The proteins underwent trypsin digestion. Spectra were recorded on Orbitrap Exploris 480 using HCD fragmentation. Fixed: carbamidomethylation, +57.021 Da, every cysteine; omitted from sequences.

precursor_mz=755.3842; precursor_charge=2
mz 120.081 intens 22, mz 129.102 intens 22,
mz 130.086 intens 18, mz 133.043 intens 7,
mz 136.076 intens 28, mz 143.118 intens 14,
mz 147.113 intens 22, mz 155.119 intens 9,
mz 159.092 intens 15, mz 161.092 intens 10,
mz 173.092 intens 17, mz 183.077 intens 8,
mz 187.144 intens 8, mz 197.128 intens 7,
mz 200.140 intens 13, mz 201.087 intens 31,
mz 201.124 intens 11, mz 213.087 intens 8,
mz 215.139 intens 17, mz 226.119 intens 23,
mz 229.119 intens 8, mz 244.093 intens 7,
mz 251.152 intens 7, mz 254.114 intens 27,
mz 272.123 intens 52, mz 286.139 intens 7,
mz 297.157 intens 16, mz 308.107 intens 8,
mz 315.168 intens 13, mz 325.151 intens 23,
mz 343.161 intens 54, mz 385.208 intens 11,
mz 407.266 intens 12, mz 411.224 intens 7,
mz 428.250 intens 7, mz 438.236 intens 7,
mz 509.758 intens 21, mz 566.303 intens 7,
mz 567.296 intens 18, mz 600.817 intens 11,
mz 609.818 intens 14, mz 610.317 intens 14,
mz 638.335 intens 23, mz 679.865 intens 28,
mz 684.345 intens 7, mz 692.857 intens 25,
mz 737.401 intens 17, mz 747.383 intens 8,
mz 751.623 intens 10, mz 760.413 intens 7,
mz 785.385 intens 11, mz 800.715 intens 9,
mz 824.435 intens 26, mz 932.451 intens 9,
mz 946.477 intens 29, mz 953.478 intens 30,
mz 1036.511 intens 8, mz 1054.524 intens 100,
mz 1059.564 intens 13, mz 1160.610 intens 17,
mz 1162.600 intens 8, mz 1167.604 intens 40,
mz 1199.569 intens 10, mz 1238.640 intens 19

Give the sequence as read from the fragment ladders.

The precursor ion at m/z 755.3842 carries charge 2+, so its neutral mass is 1508.754 Da.

In the y series, reading runs from the C-terminus and begins at water plus a proton (19.018):
y1 147.113: +128.095 = K
y3 407.266: +260.153 = a mass that would fit F + L/I
y4 567.296: +160.030 = C(+57.02)
y5 638.335: +71.039 = A
y6 737.401: +99.066 = V
y7 824.435: +87.034 = S
y8 953.478: +129.043 = E
y9 1054.524: +101.046 = T
y10 1167.604: +113.080 = L/I
y11 1238.640: +71.036 = A
From the last y ion to the whole peptide (MH+): 271.12 = a mass that would fit D + R

b series, N-terminal residue first, counted from a proton (1.007):
b2 201.087: +200.080 = a mass that would fit A + E
b3 272.123: +71.036 = A
b4 343.161: +71.038 = A

From these steps alone: [200.080]AALTESVAC[260.153]K. Each L may be isoleucine.

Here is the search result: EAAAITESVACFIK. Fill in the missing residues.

- EA: calculated 200.080, observed 200.080
- FI: calculated 260.152, observed 260.153
Whole peptide: calculated 1508.754 Da, measured 1508.754.

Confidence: almost certain
Ions assigned: 1054.524: y9; 343.161: b4; 272.123: b3; 1167.604: y10; 201.087: b2; 953.478: y8; 254.114: b3-H2O; 824.435: y7; 638.335: y5; 325.151: b4-H2O; 120.081: Imm-F; 129.102: y1-H2O; 147.113: y1; 1238.640: y11; 130.086: y1-NH3; 567.296: y4; 215.139: internal IT; 173.092: a2; 737.401: y6; 315.168: a4; 407.266: y3; 187.144: internal IT-CO; 308.107: internal CF; 1036.511: y9-H2O; 183.077: b2-H2O; 197.128: internal IT-H2O; 133.043: Imm-C(cam); 438.236: b5-H2O